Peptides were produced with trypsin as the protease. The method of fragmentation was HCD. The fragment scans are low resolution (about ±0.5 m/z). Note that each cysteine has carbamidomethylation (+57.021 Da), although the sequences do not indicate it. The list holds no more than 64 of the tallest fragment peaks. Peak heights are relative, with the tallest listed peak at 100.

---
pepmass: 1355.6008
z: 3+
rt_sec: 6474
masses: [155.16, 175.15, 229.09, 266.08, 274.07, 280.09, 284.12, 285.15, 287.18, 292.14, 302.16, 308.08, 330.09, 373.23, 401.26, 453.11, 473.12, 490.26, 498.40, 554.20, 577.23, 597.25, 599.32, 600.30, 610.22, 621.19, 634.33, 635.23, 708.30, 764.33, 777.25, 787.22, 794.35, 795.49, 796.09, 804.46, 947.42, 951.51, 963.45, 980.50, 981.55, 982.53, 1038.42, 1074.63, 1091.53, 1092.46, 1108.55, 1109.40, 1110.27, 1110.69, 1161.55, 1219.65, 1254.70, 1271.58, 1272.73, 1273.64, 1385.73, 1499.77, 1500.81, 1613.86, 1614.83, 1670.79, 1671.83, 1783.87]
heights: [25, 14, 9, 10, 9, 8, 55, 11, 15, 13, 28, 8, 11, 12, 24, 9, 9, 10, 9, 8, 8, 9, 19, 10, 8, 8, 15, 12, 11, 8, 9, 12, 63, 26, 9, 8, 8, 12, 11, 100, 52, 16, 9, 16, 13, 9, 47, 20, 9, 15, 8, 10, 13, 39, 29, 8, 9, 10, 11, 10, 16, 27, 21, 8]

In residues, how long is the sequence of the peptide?
A total of 35 residues.

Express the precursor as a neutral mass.
4063.781 Da, from (m/z − 1.00728) × 3.

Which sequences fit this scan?
ATEVPVSWESFNNGDCFILDLGNDIYQWCGSNSNR
Estimated confidence: 99%
Alternatives: none

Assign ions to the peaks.
y(1) 175.15
y(4) 490.26
y(5) 577.23
y(6) 634.33
y(7) 794.35
y(8) 980.50
y(9) 1108.55
y(10) 1271.58
y(12) 1499.77
y(13) 1613.86
y(14) 1670.79
y(15) 1783.87
b(3) 302.16
b(4) 401.26
b(5) 498.40
b(6) 597.25
y(5)-H2O 2+ 280.09
y(7)-NH3 777.25
y(8)-NH3 963.45
b(2)-H2O 155.16
b(3)-H2O 284.12
b(14)-H2O 1500.81
a(4) 373.23
y(7) isotope 795.49
y(8) isotope 981.55
y(9) isotope 1109.40
y(10) isotope 1272.73
y(14) isotope 1671.83

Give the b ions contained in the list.
b3, b4, b5 and b6.